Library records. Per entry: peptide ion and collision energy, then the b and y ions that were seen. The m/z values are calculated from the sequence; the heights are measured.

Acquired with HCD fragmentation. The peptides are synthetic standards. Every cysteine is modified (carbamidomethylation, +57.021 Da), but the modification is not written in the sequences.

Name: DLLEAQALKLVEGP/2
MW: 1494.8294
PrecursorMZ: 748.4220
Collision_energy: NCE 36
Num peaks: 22
116.071 95 y1
173.092 100 y2
229.118 94 b2
302.135 8 y3
342.202 39 b3
401.203 5 y4
471.245 18 b4
514.287 6 y5
542.282 13 b5
642.382 17 y6
670.341 7 b6
741.378 25 b7
755.466 11 y7
826.503 9 y8
854.462 11 b8
954.562 3 y9
982.557 4 b9
1025.599 5 y10
1095.641 15 b10
1154.642 3 y11
1194.709 3 b11
1323.752 1 b12

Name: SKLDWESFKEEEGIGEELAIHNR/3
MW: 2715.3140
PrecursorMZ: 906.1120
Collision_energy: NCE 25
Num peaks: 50
175.119 12 y1
216.134 59 b2
289.162 28 y2
329.218 24 b3
362.217 8 y6 2+
426.221 66 y3
426.738 6 y7 2+
444.245 49 b4
491.259 6 y8 2+
519.770 20 y9 2+
539.305 50 y4
576.312 5 y10 2+
604.823 19 y11 2+
610.342 64 y5
625.806 5 b10 2+
630.325 23 b5
669.344 9 y12 2+
690.328 7 b11 2+
723.426 40 y6
733.865 6 y13 2+
754.849 18 b12 2+
759.367 26 b6
783.360 26 b13 2+
798.387 6 y14 2+
839.902 54 b14 2+
846.399 9 b7
852.469 38 y7
862.434 20 y15 2+
868.412 13 b15 2+
932.934 24 b16 2+
935.968 7 y16 2+
979.484 39 y17 2+
981.511 19 y8
993.468 16 b8
997.455 31 b17 2+
1038.533 100 y9
1044.006 33 y18 2+
1053.997 28 b18 2+
1089.516 21 b19 2+
1121.563 8 b9
1137.045 44 y19 2+
1146.057 17 b20 2+
1194.559 49 y20 2+
1208.638 23 y11
1214.587 9 b21 2+
1251.101 49 y21 2+
1337.681 5 y12
1379.648 6 b11
1466.723 5 y13
1508.690 6 b12

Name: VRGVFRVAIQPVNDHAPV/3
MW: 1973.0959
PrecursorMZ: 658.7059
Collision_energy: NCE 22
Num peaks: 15
118.086 1 y1
215.139 79 y2
256.177 1 b2
286.176 9 y3
423.235 1 y4
499.817 1 b9 2+
545.288 1 y10 2+
563.846 2 b10 2+
661.906 1 b12 2+
718.928 1 b13 2+
776.441 14 b14 2+
844.971 17 b15 2+
848.426 1 y8
859.970 1 y16 2+
880.489 100 b16 2+

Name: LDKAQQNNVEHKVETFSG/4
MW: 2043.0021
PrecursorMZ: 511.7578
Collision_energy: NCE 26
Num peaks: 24
163.071 89 y2
229.118 13 b2
310.140 5 y3
342.687 5 b6 2+
416.207 3 y11 3+
428.250 5 b4
452.730 3 y8 2+
456.730 13 b8 2+
502.267 5 b13 3+
545.281 4 b14 3+
556.309 10 b5
578.964 11 b15 3+
605.971 11 y16 3+
623.807 5 y11 2+
627.987 16 b16 3+
639.315 12 b11 2+
644.313 100 y17 3+
680.828 10 y12 2+
684.367 5 b6
703.363 8 b12 2+
744.857 4 y13 2+
817.418 10 b14 2+
867.942 9 b15 2+
912.453 4 b8

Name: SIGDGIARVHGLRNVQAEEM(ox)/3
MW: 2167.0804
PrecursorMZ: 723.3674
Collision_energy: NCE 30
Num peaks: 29
166.053 85 y1
201.123 38 b2
258.145 7 b3
295.096 22 y2
373.172 4 b4
424.138 2 y3
430.193 1 b5
495.176 5 y4
503.775 3 b10 2+
532.286 1 b11 2+
623.234 1 y5
650.309 1 y11 2+
666.878 2 b13 2+
723.900 8 b14 2+
770.416 1 b8
773.434 9 b15 2+
777.894 1 y13 2+
813.412 7 y14 2+
837.463 39 b16 2+
869.484 2 b9
869.954 2 y15 2+
872.982 24 b17 2+
898.465 21 y16 2+
937.503 70 b18 2+
955.979 7 y17 2+
984.489 100 y18 2+
1002.024 57 b19 2+
1006.543 1 b10
1162.552 2 y10

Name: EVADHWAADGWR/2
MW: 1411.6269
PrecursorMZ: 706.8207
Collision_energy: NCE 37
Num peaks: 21
175.119 30 y1
229.118 12 b2
300.155 2 b3
361.198 2 y2
415.182 2 b4
418.220 100 y3
498.215 2 b9 2+
499.733 12 y8 2+
533.247 10 y4
552.241 12 b5
557.247 3 y9 2+
592.765 4 y10 2+
604.284 22 y5
675.321 71 y6
738.321 5 b6
809.358 3 b7
861.400 77 y7
995.422 1 b9
998.459 22 y8
1113.486 6 y9
1184.523 12 y10

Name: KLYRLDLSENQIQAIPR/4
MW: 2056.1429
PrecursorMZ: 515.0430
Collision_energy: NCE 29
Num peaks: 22
175.119 12 y1
242.186 1 b2
272.172 13 y2
292.679 2 y5 2+
385.256 7 y3
395.235 3 b6 2+
411.559 7 b10 3+
451.777 5 b7 2+
454.245 4 b11 3+
456.293 43 y4
495.293 16 b8 2+
534.793 13 y9 2+
559.814 26 b9 2+
584.352 100 y5
616.835 38 b10 2+
643.690 3 y16 3+
680.865 61 b11 2+
697.436 7 y6
737.407 6 b12 2+
789.462 4 b6
801.436 2 b13 2+
1118.620 2 b9

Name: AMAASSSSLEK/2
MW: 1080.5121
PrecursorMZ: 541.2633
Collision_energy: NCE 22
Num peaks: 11
147.113 9 y1
203.085 54 b2
274.122 27 b3
345.159 22 b4
440.225 19 y9 2+
505.745 13 y10 2+
563.304 11 y5
650.336 24 y6
737.368 46 y7
808.405 30 y8
879.442 100 y9

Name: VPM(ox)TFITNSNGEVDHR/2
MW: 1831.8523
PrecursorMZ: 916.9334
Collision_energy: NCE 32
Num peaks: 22
175.119 13 y1
197.128 7 b2
312.178 100 y2
344.164 3 b3
427.205 10 y3
445.212 4 b4
526.273 6 y4
564.755 2 y10 2+
592.280 9 b5
694.831 2 y12 2+
705.364 5 b6
712.337 6 y6
818.873 4 y14 2+
826.380 10 y7
867.399 25 y15 2+
913.412 16 y8
1027.455 20 y9
1128.503 58 y10
1241.587 38 y11
1388.655 19 y12
1489.703 20 y13
1636.738 5 y14

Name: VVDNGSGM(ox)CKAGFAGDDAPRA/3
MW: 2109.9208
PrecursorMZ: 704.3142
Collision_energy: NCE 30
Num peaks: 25
199.144 47 b2
314.171 13 b3
343.209 12 y3
386.683 2 y8 2+
414.246 43 y4
428.214 3 b4
485.235 4 b5
529.273 22 y5
588.294 4 y12 2+
644.300 11 y6
668.309 9 y13 2+
701.321 43 y7
741.827 4 y14 2+
770.338 20 y15 2+
772.358 36 y8
813.854 10 y16 2+
842.364 36 y17 2+
899.386 30 y18 2+
919.427 8 y9
956.899 100 y19 2+
976.448 27 y10
1006.433 12 y20 2+
1047.485 20 y11
1175.580 3 y12
1335.611 3 y13

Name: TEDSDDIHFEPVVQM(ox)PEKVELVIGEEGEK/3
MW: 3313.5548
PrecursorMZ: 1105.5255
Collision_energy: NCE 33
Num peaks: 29
147.113 41 y1
231.098 39 b2
333.177 71 y3
462.219 53 y4
548.183 15 b5
591.262 18 y5
643.762 29 b11 2+
648.284 100 y6
663.210 46 b6
665.367 29 y12 2+
693.296 22 b12 2+
761.368 90 y7
778.414 30 y14 2+
851.932 17 y15 2+
860.436 52 y8
913.353 58 b8
973.520 39 y9
1060.422 42 b9
1063.556 46 y19 2+
1102.563 72 y10
1189.464 93 b10
1201.612 70 y21 2+
1201.631 70 y11
1270.141 29 y22 2+
1329.726 26 y12
1385.586 41 b12
1484.654 43 b13
1555.821 76 y14
1612.713 27 b14